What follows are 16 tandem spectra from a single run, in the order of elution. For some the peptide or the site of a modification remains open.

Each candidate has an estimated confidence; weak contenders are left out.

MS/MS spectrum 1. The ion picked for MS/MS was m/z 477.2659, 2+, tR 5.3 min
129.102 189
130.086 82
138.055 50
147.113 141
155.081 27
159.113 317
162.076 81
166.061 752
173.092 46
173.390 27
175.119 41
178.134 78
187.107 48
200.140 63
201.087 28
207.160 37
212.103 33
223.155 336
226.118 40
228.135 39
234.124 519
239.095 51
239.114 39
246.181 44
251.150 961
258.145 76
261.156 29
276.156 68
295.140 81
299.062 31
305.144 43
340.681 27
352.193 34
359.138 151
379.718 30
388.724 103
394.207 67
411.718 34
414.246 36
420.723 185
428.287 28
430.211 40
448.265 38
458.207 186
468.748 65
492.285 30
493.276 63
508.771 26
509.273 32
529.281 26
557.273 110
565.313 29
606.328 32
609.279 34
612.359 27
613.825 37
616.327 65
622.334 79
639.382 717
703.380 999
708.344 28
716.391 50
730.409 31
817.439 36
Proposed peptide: IHPNM[Oxidation]VVK
Est. probability: 99%
Precursor mass error: +0.9 ppm
Share of listed intensity explained: 57%
Peak annotations:
- 703.380: y6
- 251.150: b2
- 639.382: y6-64
- 223.155: a2
- 129.102: y1-18
- 458.207: int(PNM[Oxidation]V)
- 420.723: y7^2+
- 359.138: int(PNM[Oxidation])
- 147.113: y1
- 557.273: int(PNM[Oxidation]VV)
- 388.724: y7-64^2+
- 130.086: y1-17
- 468.748: parent-17^2+
- 246.181: y2
- 305.144: b5^2+
- 609.279: b5
- 352.193: y6^2+
- 606.328: y5
- 492.285: y4
- 428.287: y4-64
- 708.344: b6

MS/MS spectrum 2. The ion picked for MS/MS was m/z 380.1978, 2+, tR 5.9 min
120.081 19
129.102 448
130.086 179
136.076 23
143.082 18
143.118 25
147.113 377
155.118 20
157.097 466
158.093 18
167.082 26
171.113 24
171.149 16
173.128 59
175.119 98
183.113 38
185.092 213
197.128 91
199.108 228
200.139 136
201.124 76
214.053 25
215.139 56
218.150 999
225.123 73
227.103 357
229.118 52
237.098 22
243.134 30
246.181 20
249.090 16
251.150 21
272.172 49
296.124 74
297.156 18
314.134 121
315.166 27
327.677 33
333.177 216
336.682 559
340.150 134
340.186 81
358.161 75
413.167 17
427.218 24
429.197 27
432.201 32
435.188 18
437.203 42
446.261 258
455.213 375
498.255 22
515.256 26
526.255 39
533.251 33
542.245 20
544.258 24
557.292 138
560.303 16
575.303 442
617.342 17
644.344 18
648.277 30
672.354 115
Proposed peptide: SPELDAK
Est. probability: 99%
Precursor mass error: +0.0 ppm
Share of listed intensity explained: 87%
Peak annotations:
- 218.150: y2
- 336.682: y6^2+
- 157.097: a2
- 129.102: y1-18
- 575.303: y5
- 147.113: y1
- 455.213: int(PELD)
- 227.103: int(PE)
- 446.261: y4
- 199.108: int(PE-28)
- 333.177: y3
- 185.092: b2
- 130.086: y1-17
- 557.292: y5-18
- 200.139: y2-18
- 340.150: int(ELD-18)
- 314.134: b3
- 672.354: y6
- 340.186: int(PEL)
- 201.124: y2-17
- 358.161: int(ELD)
- 296.124: b3-18
- 225.123: int(EL-18)
- 215.139: int(EL-28)
- 229.118: int(LD)
- 327.677: y6-18^2+
- 243.134: int(EL)
- 429.197: int(ELDA)
- 315.166: y3-18
- 167.082: b2-18
- 427.218: b4
- 542.245: b5

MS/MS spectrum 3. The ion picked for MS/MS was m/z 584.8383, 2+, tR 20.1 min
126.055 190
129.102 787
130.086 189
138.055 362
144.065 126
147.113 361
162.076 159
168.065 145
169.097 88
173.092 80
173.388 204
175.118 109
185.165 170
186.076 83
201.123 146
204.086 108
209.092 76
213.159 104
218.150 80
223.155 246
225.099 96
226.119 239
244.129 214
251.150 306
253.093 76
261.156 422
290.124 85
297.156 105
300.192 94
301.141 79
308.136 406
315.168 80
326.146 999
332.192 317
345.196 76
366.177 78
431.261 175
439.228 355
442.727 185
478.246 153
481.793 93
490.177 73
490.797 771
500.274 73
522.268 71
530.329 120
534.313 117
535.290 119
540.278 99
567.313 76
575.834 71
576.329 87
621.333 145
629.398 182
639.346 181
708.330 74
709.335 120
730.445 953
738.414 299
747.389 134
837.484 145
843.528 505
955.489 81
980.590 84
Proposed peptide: TSHITVVVANK
Est. probability: 99%
Precursor mass error: +0.7 ppm
Share of listed intensity explained: 70%
Peak annotations:
- 326.146: b3
- 730.445: y7
- 129.102: y1-18
- 490.797: y9^2+
- 843.528: y8
- 261.156: y2
- 308.136: b3-18
- 147.113: y1
- 439.228: b4
- 332.192: y3
- 251.150: int(HI)
- 738.414: b7
- 223.155: int(HI-28)
- 244.129: y2-17
- 130.086: y1-17
- 629.398: y6
- 639.346: b6
- 431.261: y4
- 201.123: int(TV)
- 837.484: b8
- 621.333: b6-18
- 530.329: y5
- 534.313: y10^2+
- 540.278: b5
- 225.099: int(SH)
- 300.192: int(TVV)
- 481.793: y9-18^2+
- 576.329: parent-17^2+
- 980.590: y9
- 315.168: y3-17
- 522.268: b5-18
- 575.834: parent-18^2+

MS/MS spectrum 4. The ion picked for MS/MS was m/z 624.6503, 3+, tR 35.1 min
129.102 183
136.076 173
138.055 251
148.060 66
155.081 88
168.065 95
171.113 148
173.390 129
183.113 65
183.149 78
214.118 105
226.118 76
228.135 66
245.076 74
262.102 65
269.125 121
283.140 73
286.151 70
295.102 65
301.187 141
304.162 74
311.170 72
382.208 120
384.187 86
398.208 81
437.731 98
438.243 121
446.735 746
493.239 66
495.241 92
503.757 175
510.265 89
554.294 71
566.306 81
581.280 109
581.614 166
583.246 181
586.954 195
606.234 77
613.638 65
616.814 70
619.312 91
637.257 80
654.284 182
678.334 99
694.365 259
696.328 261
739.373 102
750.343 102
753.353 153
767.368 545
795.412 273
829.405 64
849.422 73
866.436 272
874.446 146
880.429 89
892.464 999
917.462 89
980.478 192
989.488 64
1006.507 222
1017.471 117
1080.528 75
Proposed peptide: LPGNQGEAVNPTQQHGPK
Est. probability: 95%
Precursor mass error: +0.3 ppm
Share of listed intensity explained: 67%
Peak annotations:
- 892.464: y8
- 446.735: y8^2+
- 767.368: b8
- 795.412: y7
- 866.436: b9
- 696.328: b7
- 694.365: y6
- 1006.507: y9
- 586.954: y17^3+
- 980.478: b10
- 129.102: y1-18
- 583.246: int(PGNQGE)
- 503.757: y9^2+
- 171.113: int(AV)
- 874.446: y8-18
- 301.187: y3
- 269.125: int(PGN)
- 438.243: y4
- 382.208: b4
- 214.118: int(VN)
- 739.373: a8
- 750.343: b8-17
- 437.731: y8-18^2+
- 495.241: y9-17^2+
- 510.265: b5
- 155.081: int(PG)
- 398.208: y7^2+
- 566.306: y5
- 183.149: a2
- 311.170: int(VNP)
- 493.239: b5-17
- 989.488: y9-17

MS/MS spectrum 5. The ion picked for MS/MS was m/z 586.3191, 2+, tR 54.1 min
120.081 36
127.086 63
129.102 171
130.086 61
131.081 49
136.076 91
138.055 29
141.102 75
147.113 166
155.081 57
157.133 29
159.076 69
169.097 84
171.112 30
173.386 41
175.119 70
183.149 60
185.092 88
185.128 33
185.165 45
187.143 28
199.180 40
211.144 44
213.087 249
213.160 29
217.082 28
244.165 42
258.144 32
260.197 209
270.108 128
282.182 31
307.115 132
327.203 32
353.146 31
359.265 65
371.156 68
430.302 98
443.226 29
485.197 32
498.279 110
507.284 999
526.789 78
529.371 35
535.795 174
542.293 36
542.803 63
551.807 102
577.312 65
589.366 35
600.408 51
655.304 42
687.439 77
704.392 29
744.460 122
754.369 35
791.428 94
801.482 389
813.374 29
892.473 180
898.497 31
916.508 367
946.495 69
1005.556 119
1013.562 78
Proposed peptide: TGPDGGSAVAVLK
Est. probability: 99%
Precursor mass error: -0.7 ppm
Share of listed intensity explained: 71%
Peak annotations:
- 507.284: y11^2+
- 801.482: y9
- 916.508: y10
- 213.087: int(PD)
- 260.197: y2
- 535.795: y12^2+
- 129.102: y1-18
- 147.113: y1
- 270.108: int(GPD)
- 744.460: y8
- 498.279: y11-18^2+
- 430.302: y4
- 185.092: int(PD-28)
- 1013.562: y11
- 526.789: y12-18^2+
- 687.439: y7
- 159.076: b2
- 371.156: b4
- 577.312: parent-18^2+
- 359.265: y3
- 127.086: int(GP-28)
- 130.086: y1-17
- 155.081: int(GP)
- 600.408: y6
- 131.081: a2
- 185.165: int(VL-28)
- 529.371: y5
- 485.197: b6
- 258.144: int(SAV)
- 898.497: y10-18
- 353.146: b4-18
- 171.112: int(AV)
- 813.374: b10
- 213.160: int(VL)

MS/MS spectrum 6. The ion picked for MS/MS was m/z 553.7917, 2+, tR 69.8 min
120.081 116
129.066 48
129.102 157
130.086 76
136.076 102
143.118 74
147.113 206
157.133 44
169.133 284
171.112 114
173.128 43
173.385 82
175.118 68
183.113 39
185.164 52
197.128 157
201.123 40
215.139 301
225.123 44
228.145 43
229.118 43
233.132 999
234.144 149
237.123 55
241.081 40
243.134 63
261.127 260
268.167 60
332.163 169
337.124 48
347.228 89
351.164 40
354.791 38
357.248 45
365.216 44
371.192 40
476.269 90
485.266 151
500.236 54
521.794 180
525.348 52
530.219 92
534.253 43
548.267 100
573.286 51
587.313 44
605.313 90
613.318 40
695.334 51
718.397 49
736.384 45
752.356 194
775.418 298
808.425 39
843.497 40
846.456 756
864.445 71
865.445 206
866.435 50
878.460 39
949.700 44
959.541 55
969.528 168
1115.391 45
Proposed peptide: M[Oxidation]IAGLEEISK
Est. probability: 99%
Precursor mass error: -0.1 ppm
Share of listed intensity explained: 63%
Peak annotations:
- 233.132: a2
- 846.456: y8
- 215.139: int(LE-28)
- 775.418: y7
- 261.127: b2
- 147.113: y1
- 521.794: parent-64^2+
- 332.163: b3
- 129.102: y1-18
- 197.128: b2-64
- 234.144: y2
- 171.112: int(GL)
- 605.313: y5
- 476.269: y4
- 347.228: y3
- 130.086: y1-17
- 143.118: int(GL-28)
- 243.134: int(LE)
- 268.167: b3-64
- 959.541: y9
- 718.397: y6
- 129.066: int(AG)
- 225.123: int(LE-18)
- 173.128: int(IS-28)
- 201.123: int(IS)
- 371.192: int(AGLE)
- 183.113: int(IS-18)

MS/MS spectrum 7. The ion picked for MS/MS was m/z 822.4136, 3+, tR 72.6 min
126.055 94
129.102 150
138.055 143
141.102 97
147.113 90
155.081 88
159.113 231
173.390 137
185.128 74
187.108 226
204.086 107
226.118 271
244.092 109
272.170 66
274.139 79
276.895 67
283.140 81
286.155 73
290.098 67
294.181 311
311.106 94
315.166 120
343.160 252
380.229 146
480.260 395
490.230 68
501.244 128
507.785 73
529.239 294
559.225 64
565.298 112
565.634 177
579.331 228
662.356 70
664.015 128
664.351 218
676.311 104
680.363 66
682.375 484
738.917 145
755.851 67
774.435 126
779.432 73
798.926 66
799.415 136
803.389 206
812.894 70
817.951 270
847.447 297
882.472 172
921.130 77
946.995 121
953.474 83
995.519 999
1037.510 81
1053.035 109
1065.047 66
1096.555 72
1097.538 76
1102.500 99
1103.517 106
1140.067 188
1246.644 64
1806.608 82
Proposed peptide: SVSSDPEESALPSSGAATPVRPAPR
Est. probability: 90%
Precursor mass error: -0.2 ppm
Share of listed intensity explained: 42%
Peak annotations:
- 995.519: y20^2+
- 682.375: y14^2+
- 817.951: y17^2+
- 343.160: b4-18
- 159.113: a2
- 579.331: y5-17
- 187.108: b2
- 1140.067: y23^2+
- 882.472: y18^2+
- 738.917: y15^2+
- 774.435: y16^2+
- 946.995: y19^2+
- 1053.035: y21^2+
- 1102.500: b11
- 274.139: b3
- 1097.538: b23^2+
- 185.128: int(AL)
- 1096.555: y22^2+
- 290.098: int(SSD)
- 272.170: y2

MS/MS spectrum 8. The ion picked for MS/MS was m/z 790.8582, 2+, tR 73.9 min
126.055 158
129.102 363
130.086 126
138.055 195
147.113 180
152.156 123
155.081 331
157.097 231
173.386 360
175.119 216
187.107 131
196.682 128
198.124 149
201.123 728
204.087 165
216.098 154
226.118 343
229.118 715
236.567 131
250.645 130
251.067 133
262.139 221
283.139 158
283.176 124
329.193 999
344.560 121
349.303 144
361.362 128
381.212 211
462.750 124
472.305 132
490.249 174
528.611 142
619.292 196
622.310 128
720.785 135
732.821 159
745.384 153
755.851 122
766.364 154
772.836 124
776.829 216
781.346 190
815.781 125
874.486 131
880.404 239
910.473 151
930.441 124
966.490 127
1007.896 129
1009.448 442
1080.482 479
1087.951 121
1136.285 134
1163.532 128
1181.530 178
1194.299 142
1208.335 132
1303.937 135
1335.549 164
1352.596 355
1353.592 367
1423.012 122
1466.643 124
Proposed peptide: VEGNTAENFEDIDK
Est. probability: 99%
Precursor mass error: +1.0 ppm
Share of listed intensity explained: 36%
Peak annotations:
- 201.123: a2
- 229.118: b2
- 1080.482: y9
- 1009.448: y8
- 1353.592: y12 13C
- 129.102: y1-18
- 1352.596: y12
- 880.404: y7
- 262.139: y2
- 619.292: y5
- 147.113: y1
- 1181.530: y10
- 490.249: y4
- 766.364: y6
- 130.086: y1-17

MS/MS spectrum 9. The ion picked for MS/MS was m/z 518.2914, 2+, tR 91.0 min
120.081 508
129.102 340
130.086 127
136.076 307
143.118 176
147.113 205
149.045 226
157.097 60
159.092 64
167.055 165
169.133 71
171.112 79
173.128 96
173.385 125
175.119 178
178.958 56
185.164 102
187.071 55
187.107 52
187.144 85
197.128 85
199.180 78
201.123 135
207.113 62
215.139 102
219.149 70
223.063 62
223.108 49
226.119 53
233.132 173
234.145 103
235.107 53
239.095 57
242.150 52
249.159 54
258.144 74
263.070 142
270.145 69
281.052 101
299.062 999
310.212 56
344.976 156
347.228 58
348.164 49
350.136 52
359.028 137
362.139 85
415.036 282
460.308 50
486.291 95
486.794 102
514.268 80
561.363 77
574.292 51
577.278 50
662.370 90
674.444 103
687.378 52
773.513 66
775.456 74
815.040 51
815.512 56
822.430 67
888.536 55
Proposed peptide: M[Oxidation]DVITLISK
Est. probability: 90%
Precursor mass error: +0.1 ppm
Share of listed intensity explained: 21%
Peak annotations:
- 129.102: y1-18
- 147.113: y1
- 263.070: b2
- 130.086: y1-17
- 234.145: y2
- 674.444: y6
- 486.794: parent-64^2+ 13C
- 486.291: parent-64^2+
- 362.139: b3
- 561.363: y5
- 773.513: y7
- 347.228: y3
- 888.536: y8
- 460.308: y4

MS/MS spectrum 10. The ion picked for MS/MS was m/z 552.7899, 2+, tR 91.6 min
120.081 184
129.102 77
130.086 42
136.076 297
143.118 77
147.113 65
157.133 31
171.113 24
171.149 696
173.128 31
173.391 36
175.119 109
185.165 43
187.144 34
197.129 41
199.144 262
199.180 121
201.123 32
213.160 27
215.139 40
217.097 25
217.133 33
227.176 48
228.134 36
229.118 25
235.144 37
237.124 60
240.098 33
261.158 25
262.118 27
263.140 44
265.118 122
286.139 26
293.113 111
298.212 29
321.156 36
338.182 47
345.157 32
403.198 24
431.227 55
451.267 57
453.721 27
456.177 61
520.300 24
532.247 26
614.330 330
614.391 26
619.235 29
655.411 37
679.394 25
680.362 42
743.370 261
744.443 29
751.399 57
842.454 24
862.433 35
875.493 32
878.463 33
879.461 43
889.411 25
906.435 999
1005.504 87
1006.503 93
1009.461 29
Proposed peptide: VVYEYLYR
Est. probability: 99%
Precursor mass error: +0.1 ppm
Share of listed intensity explained: 66%
Peak annotations:
- 906.435: y6
- 171.149: a2
- 614.330: y4
- 136.076: imm. Y
- 199.144: b2
- 743.370: y5
- 265.118: int(YE-28)
- 293.113: int(YE)
- 175.119: y1
- 1006.503: y7 13C
- 1005.504: y7
- 456.177: int(YEY)
- 451.267: y3
- 338.182: y2
- 263.140: int(VY)
- 235.144: int(VY-28)
- 321.156: y2-17
- 453.721: y6^2+
- 889.411: y6-17

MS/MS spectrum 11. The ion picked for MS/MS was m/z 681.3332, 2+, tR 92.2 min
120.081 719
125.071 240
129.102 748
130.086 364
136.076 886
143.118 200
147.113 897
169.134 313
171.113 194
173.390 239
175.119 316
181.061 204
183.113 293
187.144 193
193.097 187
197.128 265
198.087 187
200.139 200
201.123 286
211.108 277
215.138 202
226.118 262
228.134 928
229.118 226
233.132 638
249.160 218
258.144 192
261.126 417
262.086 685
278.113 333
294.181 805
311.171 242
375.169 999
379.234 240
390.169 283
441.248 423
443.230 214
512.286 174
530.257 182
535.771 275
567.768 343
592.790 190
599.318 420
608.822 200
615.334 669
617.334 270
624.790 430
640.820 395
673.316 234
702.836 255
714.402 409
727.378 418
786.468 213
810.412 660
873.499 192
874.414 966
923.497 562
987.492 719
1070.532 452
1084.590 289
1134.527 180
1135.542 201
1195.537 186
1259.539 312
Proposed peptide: INM[Oxidation]IM[Oxidation]QSAFFK
Est. probability: 99%
Precursor mass error: -0.1 ppm
Share of listed intensity explained: 51%
Peak annotations:
- 375.169: b3
- 874.414: y7
- 228.134: b2
- 147.113: y1
- 294.181: y2
- 129.102: y1-18
- 987.492: y8
- 120.081: imm. F
- 810.412: y7-64
- 923.497: y8-64
- 1070.532: y9-64
- 624.790: y10^2+
- 441.248: y3
- 599.318: y5
- 727.378: y6
- 130.086: y1-17
- 567.768: y9^2+
- 211.108: b2-17
- 535.771: y9-64^2+
- 311.171: b3-64
- 200.139: a2
- 592.790: y10-64^2+
- 1134.527: y9
- 512.286: y4

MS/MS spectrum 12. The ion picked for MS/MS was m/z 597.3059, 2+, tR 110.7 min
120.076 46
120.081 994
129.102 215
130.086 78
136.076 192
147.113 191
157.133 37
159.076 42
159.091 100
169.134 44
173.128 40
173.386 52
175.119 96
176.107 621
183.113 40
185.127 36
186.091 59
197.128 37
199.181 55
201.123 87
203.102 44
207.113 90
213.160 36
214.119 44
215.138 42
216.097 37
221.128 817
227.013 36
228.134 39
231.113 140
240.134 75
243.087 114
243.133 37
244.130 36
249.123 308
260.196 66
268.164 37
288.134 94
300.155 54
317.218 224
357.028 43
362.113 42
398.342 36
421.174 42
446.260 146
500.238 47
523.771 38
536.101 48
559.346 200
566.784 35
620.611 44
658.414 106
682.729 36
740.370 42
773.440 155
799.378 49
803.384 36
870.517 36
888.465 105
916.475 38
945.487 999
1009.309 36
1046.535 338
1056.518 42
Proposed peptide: FTQEELEGIK
Est. probability: 99%
Precursor mass error: -0.3 ppm
Share of listed intensity explained: 60%
Peak annotations:
- 945.487: y8
- 120.081: imm. F
- 221.128: a2
- 1046.535: y9
- 249.123: b2
- 317.218: y3
- 129.102: y1-18
- 559.346: y5
- 147.113: y1
- 446.260: y4
- 231.113: b2-18
- 130.086: y1-17
- 260.196: y2
- 300.155: int(LEG)
- 500.238: int(QEEL)
- 215.138: int(EL-28)
- 523.771: y9^2+
- 243.133: int(EL)

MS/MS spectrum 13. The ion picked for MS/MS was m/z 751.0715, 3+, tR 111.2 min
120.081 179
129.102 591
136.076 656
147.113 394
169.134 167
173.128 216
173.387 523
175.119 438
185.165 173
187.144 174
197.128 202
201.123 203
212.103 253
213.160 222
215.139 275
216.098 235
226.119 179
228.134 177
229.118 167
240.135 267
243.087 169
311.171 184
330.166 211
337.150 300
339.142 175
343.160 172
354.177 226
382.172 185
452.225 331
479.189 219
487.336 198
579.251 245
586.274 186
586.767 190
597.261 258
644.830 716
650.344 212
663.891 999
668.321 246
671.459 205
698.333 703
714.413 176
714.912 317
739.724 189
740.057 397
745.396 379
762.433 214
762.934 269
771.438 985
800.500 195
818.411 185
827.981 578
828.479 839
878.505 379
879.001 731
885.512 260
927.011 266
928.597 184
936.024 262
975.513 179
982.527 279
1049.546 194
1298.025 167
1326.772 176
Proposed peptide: [Gln->pyro-Glu]-QGVNNTINTPVSDKELAALKR
Est. probability: 99%
Precursor mass error: -1.8 ppm
Share of listed intensity explained: 43%
Peak annotations:
- 663.891: y12^2+
- 771.438: y14^2+
- 828.479: y15^2+ 13C
- 879.001: y16^2+ 13C
- 827.981: y15^2+
- 175.119: y1
- 745.396: parent-17^3+
- 878.505: y16^2+
- 762.934: y14-17^2+
- 240.135: a3
- 927.011: y17-17^2+
- 597.261: b6
- 579.251: b6-18
- 354.177: a4
- 479.189: b5-17
- 762.433: y14-18^2+
- 671.459: y6
- 487.336: y4
- 800.500: y7
- 382.172: b4
- 928.597: y8
- 714.413: y13^2+
- 1326.772: y12

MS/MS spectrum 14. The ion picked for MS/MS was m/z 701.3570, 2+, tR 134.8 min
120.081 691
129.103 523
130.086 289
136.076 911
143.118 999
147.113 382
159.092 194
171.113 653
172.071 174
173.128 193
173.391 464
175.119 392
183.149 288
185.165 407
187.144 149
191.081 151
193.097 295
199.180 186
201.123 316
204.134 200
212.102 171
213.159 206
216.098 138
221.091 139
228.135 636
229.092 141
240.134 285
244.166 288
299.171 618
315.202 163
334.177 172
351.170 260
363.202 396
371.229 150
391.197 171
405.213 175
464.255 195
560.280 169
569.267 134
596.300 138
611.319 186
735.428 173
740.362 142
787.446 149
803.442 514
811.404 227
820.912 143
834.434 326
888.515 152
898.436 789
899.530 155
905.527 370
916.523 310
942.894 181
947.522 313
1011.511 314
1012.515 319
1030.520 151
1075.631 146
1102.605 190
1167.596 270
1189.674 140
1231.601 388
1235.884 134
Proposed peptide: AVGYLSAEFLM[Oxidation]GK
Est. probability: 99%
Precursor mass error: -1.1 ppm
Share of listed intensity explained: 50%
Peak annotations:
- 143.118: a2
- 136.076: imm. Y
- 898.436: y8
- 120.081: imm. F
- 171.113: b2
- 228.135: b3
- 129.103: y1-18
- 363.202: a4
- 1231.601: y11
- 147.113: y1
- 834.434: y8-64
- 1012.515: y9 13C
- 1011.511: y9
- 947.522: y9-64
- 130.086: y1-17
- 351.170: y3
- 811.404: y7
- 204.134: y2
- 464.255: y4
- 611.319: y5
- 334.177: int(GYL)
- 391.197: b4
- 740.362: y6

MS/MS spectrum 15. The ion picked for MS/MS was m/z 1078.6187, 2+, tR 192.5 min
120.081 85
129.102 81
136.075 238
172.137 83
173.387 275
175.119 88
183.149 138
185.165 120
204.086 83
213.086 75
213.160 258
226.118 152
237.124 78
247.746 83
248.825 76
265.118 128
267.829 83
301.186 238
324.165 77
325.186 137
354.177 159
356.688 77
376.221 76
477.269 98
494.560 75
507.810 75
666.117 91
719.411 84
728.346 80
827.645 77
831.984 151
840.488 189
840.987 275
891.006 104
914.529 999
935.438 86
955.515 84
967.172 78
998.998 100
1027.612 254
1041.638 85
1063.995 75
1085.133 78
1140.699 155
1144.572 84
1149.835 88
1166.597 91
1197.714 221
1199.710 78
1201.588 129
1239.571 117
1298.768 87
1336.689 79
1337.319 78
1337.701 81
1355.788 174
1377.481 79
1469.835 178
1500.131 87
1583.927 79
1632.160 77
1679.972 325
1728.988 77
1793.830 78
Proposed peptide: LVYTPLNGTGLIPVTTVLER
Est. probability: 99%
Precursor mass error: -1.1 ppm
Share of listed intensity explained: 49%
Peak annotations:
- 914.529: y8
- 1679.972: y16
- 840.987: y16^2+ 13C
- 213.160: b2
- 1027.612: y9
- 136.075: imm. Y
- 1197.714: y11
- 840.488: y16^2+
- 1469.835: y14
- 1355.788: y13
- 1140.699: y10
- 325.186: int(PLN)
- 265.118: int(YT)
- 185.165: a2
- 891.006: y17^2+
- 477.269: b4
- 175.119: y1
- 1298.768: y12
- 237.124: int(YT-28)
- 376.221: b3

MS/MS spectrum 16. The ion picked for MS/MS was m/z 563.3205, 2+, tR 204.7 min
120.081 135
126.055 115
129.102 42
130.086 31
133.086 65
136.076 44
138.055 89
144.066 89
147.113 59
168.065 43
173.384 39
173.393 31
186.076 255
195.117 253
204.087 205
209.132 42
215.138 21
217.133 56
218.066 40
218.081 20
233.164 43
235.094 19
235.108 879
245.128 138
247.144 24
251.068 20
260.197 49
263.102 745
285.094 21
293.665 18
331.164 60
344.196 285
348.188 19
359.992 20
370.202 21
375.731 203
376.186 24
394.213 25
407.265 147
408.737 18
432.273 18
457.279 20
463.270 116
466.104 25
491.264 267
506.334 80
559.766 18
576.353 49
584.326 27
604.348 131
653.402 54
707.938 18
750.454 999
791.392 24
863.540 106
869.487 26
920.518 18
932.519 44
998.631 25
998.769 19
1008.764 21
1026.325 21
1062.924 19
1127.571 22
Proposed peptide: DFIPFVFIK
Est. probability: 50%
Other possibilities: DFLPFVFIK (50%)
Peak annotations under the best match:
- 750.454: y6
- 235.108: a2
- 263.102: b2
- 344.196: int(PFV)
- 491.264: int(PFVF)
- 375.731: y6^2+
- 407.265: y3
- 245.128: int(PF)
- 120.081: imm. F
- 604.348: int(PFVFI)
- 863.540: y7
- 506.334: y4
- 147.113: y1
- 217.133: int(PF-28)
- 653.402: y5
- 260.197: y2
- 129.102: y1-18
- 130.086: y1-17
- 394.213: int(FVF)
- 376.186: b3
- 247.144: int(FV)
- 457.279: int(IPFV)
- 348.188: a3
- 432.273: y7^2+

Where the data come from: Label-free metaproteomics of stool microbes from healthy volunteers and ulcerative colitis patients, run in parallel with 16S rRNA sequencing, to find proteins differing between the groups. A subset of samples was also enriched with a biotinylated fluorophosphonate probe to profile active serine hydrolases. Peptides were generated by digestion with trypsin. Measured on Orbitrap Fusion (HCD).